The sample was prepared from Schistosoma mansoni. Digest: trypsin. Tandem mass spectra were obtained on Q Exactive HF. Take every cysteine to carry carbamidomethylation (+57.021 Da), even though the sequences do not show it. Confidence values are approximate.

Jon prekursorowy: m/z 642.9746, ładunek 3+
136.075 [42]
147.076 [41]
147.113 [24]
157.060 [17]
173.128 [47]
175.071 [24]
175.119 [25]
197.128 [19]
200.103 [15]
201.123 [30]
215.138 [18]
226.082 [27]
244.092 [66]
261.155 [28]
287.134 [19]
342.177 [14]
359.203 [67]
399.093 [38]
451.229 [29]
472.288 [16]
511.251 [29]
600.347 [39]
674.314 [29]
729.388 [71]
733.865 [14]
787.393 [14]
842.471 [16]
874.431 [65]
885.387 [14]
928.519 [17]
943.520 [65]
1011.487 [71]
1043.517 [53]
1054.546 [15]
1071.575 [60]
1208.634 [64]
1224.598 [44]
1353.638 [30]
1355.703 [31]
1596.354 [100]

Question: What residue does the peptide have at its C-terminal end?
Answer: Lysine (K)

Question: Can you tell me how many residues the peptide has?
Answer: Residue count: 18.

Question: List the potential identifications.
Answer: SSSAQLEGGVHSLYSYNK (high, 99%)

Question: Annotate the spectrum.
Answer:
y1 147.113
y2 261.155
y4 511.251
y5 674.314
y6 787.393
y7 874.431
y8 1011.487
y11 1224.598
y12 1353.638
y13^2 733.865
b2 175.071
b2-18 157.060
b3-18 244.092
a2 147.076
internal-SAQ 287.134
Imm-Y 136.075
Further peaks fit a co-eluting peptide: VTDQQFHQTIEQIPSR, charge 3, m/z 642.99; its peaks: y1 175.119, b2 201.123, y3 359.203, y4 472.288, y5 600.347, y6 729.388, y7 842.471, y8 943.520, y9 1071.575, y10 1208.634, y11 1355.703